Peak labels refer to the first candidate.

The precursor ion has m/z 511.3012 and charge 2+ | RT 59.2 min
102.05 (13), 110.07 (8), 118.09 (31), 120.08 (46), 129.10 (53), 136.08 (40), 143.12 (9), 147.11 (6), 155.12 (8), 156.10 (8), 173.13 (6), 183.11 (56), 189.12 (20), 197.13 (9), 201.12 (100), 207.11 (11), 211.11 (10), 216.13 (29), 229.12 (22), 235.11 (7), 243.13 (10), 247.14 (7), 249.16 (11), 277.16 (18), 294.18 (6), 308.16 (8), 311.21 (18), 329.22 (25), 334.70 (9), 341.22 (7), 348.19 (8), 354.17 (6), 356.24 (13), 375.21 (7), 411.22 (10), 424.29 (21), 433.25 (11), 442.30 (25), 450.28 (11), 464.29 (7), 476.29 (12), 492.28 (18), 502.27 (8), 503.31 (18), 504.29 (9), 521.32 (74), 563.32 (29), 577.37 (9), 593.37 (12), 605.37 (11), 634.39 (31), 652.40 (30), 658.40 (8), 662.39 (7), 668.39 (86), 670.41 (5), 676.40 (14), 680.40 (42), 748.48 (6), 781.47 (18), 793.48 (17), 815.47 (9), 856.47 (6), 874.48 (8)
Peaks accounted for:
118.09,y1
189.12,y2
593.37,y5
680.40,y6
793.48,y7
229.12,b2
670.41,b6
662.39,y6-H2O
211.11,b2-H2O
411.22,b4-H2O
652.40,b6-H2O
815.47,b7-H2O
102.05,a1
201.12,a2
311.21,int. ISK-H2O
329.22,int. ISK
348.19,int. LYA
442.30,int. ISKL
476.29,int. KLYA
492.28,int. SKLY
136.08,imm Y
Top candidate: EVISKLYAV (confidence 0.99)
Mods: none | Formula: C48H80N10O14 | Calculated monoisotopic mass: 1020.5855 Da | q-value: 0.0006 | From protein: T-complex protein 1 subunit theta (CCT8, P50990) | Residues: 462-470 | Organism: Homo sapiens | Residues the ladder does not order: E1-V2, K5-L6

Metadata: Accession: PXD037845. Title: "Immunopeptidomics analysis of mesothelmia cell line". Biological source: Homo sapiens. Prep note: protease digestion skipped. Acquisition was done on Orbitrap Fusion.